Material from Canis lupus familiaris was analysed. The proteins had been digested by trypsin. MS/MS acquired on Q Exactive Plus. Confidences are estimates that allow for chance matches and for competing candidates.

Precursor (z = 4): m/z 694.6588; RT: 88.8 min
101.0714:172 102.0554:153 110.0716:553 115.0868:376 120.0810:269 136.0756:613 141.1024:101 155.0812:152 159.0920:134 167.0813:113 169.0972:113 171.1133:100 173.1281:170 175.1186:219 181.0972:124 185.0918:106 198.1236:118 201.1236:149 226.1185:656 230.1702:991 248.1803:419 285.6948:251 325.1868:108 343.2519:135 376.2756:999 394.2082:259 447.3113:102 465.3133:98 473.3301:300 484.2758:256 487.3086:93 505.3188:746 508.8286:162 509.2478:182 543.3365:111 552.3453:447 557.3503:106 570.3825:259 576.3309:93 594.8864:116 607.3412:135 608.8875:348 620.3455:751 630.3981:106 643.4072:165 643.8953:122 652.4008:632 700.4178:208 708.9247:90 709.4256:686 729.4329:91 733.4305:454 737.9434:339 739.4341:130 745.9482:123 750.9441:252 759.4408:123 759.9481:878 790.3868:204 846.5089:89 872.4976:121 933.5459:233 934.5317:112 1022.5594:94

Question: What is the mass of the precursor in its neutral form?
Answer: Computed: 2774.606 Da. Method: (m/z − 1.00728) × 4.

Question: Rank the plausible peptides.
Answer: [+229.1629]-K[+229.1629]TQLSSLSNTPQVSLLDEK[+229.1629] 99%

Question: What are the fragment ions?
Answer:
* 376.2756 = y1 +K[+229.1629]
* 505.3188 = y2 +E
* 620.3455 = y3 +D
* 733.4305 = y4 +L
* 846.5089 = y5 +L
* 933.5459 = y6 +S
* 465.3133 = b4^2+
* 508.8286 = b5^2+ +S
* 552.3453 = b6^2+ +S
* 608.8875 = b7^2+ +L
* 652.4008 = b8^2+ +S
* 709.4256 = b9^2+ +N
* 759.9481 = b10^2+ +T
* 872.4976 = b12^2+ +PQ
* 487.3086 = y2-18
* 543.3365 = b6-18^2+
* 643.8953 = b8-17^2+
* 700.4178 = b9-18^2+
* 750.9441 = b10-18^2+
* 173.1281 = int(LS-28)
* 198.1236 = int(PQ-28)
* 201.1236 = int(LS)
* 226.1185 = int(PQ)
* 325.1868 = int(PQV)
* 101.0714 = imm. Q
* 102.0554 = imm. E
* 230.1702 = intact tag

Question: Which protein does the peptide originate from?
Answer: Complement factor I (CFI, A0A8I3Q318), residues 31 to 49.

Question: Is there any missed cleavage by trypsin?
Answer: 1, on the C-terminal side of K1.

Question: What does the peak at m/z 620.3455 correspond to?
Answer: The ion y3 accounts for m/z 620.3455: the last 3 residues (DEK), charge 1+.

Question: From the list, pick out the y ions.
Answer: y1, y2, y3, y4, y5 and y6.